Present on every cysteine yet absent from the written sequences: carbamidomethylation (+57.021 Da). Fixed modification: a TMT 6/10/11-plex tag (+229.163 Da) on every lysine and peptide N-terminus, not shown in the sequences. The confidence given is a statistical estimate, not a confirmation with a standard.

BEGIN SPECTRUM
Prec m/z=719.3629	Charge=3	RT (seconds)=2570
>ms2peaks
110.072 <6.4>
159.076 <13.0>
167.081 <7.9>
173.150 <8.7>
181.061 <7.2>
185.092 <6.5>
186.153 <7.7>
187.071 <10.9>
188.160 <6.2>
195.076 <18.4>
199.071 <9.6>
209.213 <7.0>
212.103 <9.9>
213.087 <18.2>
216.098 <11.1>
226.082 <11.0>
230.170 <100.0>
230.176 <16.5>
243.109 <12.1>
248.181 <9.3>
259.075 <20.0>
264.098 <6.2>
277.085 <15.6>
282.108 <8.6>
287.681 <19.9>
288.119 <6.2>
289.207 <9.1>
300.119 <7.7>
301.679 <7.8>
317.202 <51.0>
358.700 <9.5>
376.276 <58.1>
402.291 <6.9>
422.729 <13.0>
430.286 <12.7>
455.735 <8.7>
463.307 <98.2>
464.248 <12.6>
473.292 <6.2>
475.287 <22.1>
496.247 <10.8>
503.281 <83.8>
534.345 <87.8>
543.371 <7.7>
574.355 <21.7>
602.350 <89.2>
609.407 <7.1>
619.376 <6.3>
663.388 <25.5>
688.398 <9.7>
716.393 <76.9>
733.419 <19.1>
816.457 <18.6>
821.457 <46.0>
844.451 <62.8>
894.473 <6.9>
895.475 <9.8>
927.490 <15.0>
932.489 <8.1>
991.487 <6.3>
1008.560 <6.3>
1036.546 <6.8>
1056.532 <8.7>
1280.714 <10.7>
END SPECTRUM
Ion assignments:
m/z 376.28: y_1 +K
m/z 463.31: y_2 +S
m/z 534.35: y_3 +A
m/z 663.39: y_4 +E
m/z 821.46: y_6 +TG
m/z 1036.55: y_8 +SQ
m/z 317.20: b_1 +S
m/z 503.28: b_2 +W
m/z 602.35: b_3 +V
m/z 716.39: b_4 +N
m/z 844.45: b_5 +Q
m/z 991.49: b_6 +M(ox)
m/z 932.49: y_7-NH3
m/z 927.49: b_6-CH4SO
m/z 1056.53: b_7-CH4SO
m/z 289.21: a_1
m/z 475.29: a_2
m/z 574.36: a_3
m/z 688.40: a_4
m/z 816.46: a_5
m/z 159.08: internal TG
m/z 187.07: internal GE
m/z 216.10: internal SQ
m/z 243.11: internal NQ
m/z 259.08: internal M(ox)E-H2O
m/z 277.09: internal M(ox)E
m/z 288.12: internal TGE
m/z 230.17: whole tag
Peptide: SWVNQM(ox)ESQTGEASK 0.99
PTMs: oxidation on M6; Monoisotopic mass: 2155.0621 Da; Intensity explained: 74%; Bonds covered: 12 of 14; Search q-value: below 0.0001; Protein: Ras GTPase-activating-like protein IQGAP1 (IQGAP1, P46940); Organism: Homo sapiens

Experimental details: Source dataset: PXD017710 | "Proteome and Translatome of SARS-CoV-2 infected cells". The material is from Homo sapiens. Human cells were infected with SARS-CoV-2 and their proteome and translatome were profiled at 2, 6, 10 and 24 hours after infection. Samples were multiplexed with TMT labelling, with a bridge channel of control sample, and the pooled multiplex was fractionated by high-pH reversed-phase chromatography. The sample: run type: fraction series; material: cells; fraction: 4. Digested with trypsin. Instrument: Q Exactive HF, HCD.